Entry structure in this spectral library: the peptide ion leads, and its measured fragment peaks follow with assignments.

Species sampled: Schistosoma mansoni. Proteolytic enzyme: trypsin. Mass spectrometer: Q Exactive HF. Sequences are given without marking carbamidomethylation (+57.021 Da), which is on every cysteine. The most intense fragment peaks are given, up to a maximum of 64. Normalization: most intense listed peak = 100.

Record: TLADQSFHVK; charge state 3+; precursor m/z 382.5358
#1 mz: 84.045, int: 20 [imm Q-NH3]
#2 mz: 84.081, int: 12 [imm K-NH3]
#3 mz: 86.097, int: 50 [imm L/I]
#4 mz: 88.040, int: 4 [imm D]
#5 mz: 101.071, int: 26 [imm Q]
#6 mz: 102.055, int: 2
#7 mz: 110.071, int: 10 [imm H]
#8 mz: 115.086, int: 3
#9 mz: 120.081, int: 9 [imm F]
#10 mz: 129.102, int: 13 [y1-H2O]
#11 mz: 130.086, int: 9 [y1-NH3]
#12 mz: 133.060, int: 5
#13 mz: 136.075, int: 4
#14 mz: 141.065, int: 13
#15 mz: 142.122, int: 5
#16 mz: 147.112, int: 14 [y1]
#17 mz: 157.133, int: 6 [internal LA-CO]
#18 mz: 159.076, int: 9 [internal AD-CO]
#19 mz: 169.133, int: 3
#20 mz: 175.118, int: 3
#21 mz: 181.060, int: 3
#22 mz: 185.128, int: 2 [internal LA]
#23 mz: 187.071, int: 9 [internal AD]
#24 mz: 187.143, int: 100 [a2]
#25 mz: 199.071, int: 1
#26 mz: 199.334, int: 3
#27 mz: 204.097, int: 1
#28 mz: 209.139, int: 3 [internal HV-CO]
#29 mz: 215.138, int: 10 [b2]
#30 mz: 217.081, int: 2
#31 mz: 237.134, int: 9 [internal HV]
#32 mz: 244.092, int: 4 [internal DQ]
#33 mz: 244.165, int: 12
#34 mz: 246.180, int: 8 [y2]
#35 mz: 285.133, int: 5 [internal FH]
#36 mz: 285.227, int: 9
#37 mz: 354.155, int: 4 [internal SFH-H2O]
#38 mz: 364.197, int: 2 [y6-H2O²⁺]
#39 mz: 372.166, int: 14 [internal SFH]
#40 mz: 384.202, int: 2 [internal FHV]
#41 mz: 413.197, int: 3
#42 mz: 455.204, int: 5
#43 mz: 471.234, int: 7 [internal SFHV]
#44 mz: 483.195, int: 10
#45 mz: 500.226, int: 2 [internal QSFH]
#46 mz: 530.309, int: 9 [y4]
#47 mz: 554.272, int: 2
#48 mz: 582.264, int: 2
#49 mz: 587.254, int: 1
#50 mz: 593.330, int: 2
#51 mz: 599.290, int: 2
#52 mz: 615.252, int: 4
#53 mz: 617.340, int: 32 [y5]
#54 mz: 650.349, int: 10
#55 mz: 658.295, int: 1
#56 mz: 686.289, int: 3
#57 mz: 714.318, int: 2
#58 mz: 727.389, int: 4 [y6-H2O]
#59 mz: 728.371, int: 26 [y6-NH3]
#60 mz: 745.397, int: 12 [y6]
#61 mz: 825.385, int: 1
#62 mz: 831.784, int: 1
#63 mz: 860.422, int: 11 [y7]
#64 mz: 931.462, int: 5 [y8]
Match probability: 99%